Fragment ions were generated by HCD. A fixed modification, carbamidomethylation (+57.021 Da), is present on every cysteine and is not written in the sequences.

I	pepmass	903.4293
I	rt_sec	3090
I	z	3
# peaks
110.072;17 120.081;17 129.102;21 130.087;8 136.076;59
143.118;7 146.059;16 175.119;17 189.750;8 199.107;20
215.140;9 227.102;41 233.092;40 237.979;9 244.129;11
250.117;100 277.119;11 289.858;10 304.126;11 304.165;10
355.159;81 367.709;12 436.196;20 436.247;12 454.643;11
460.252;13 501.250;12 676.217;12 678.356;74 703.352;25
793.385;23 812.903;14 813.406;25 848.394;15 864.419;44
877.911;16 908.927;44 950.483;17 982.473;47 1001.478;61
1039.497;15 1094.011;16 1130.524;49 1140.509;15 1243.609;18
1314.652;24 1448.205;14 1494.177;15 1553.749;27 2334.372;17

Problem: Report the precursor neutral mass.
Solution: Computed: 2707.266 Da. Method: (m/z − 1.00728) × 3.

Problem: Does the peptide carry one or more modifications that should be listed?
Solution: Yes. On the peptide: oxidation on M13.

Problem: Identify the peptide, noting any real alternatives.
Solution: NYPEQLFGAAGVM[Oxidation]AIEHADFAGVER (99%)

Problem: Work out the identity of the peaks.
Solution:
| m/z | ion |
|---|---|
| 110.072 | immonium H |
| 120.081 | immonium F |
| 136.076 | immonium Y |
| 175.119 | y1 |
| 199.107 | PE-CO internal |
| 227.102 | PE internal |
| 250.117 | a2 |
| 304.165 | y2 |
| 355.159 | PEQ internal |
| 460.252 | y4 |
| 501.250 | y9(2+) |
| 678.356 | y6 |
| 793.385 | y7 |
| 864.419 | y8 |
| 908.927 | y18(2+) |
| 982.473 | y19(2+) |
| 1001.478 | y9 |
| 1130.524 | y10 |
| 1243.609 | y11 |
| 1314.652 | y12 |

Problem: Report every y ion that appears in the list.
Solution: y1, y2, y4, y6, y7, y8, y9, y10, y11, y12, y18 and y19.

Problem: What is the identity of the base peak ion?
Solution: The annotation at m/z 250.117 is a2, which stands for the first 2 residues (NY), charge 1+, minus CO.

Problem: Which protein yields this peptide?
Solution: T-complex protein 1 subunit beta (CCT2, P78371), residues 298 to 322.

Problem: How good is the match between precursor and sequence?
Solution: With a calculated m/z of 903.4306, the error comes to -1.5 ppm.